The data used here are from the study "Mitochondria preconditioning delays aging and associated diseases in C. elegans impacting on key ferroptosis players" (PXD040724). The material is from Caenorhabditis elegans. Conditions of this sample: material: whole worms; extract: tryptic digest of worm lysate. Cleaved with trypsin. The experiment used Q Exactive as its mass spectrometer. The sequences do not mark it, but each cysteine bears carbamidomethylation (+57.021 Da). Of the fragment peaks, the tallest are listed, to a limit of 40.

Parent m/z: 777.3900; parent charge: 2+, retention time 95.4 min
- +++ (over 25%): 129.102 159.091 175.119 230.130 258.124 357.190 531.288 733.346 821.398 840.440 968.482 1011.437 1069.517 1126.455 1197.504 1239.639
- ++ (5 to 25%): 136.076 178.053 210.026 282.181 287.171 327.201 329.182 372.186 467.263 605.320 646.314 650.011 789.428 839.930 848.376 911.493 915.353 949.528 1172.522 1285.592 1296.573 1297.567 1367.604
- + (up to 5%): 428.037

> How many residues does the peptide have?
The peptide is 15 residues long.

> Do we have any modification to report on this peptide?
Modifications to report: none.

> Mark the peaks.
175.119 = y1+ | 605.320 = y5+ | 821.398 = y7+ | 968.482 = y8+ | 1069.517 = y9+ | 1239.639 = y11+ | 372.186 = b5+ | 467.263 = b6-H2O+ | 327.201 = int(GVGI)

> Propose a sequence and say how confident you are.
- ASGVGITFSESTLER, 99%

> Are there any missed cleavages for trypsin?
No, none.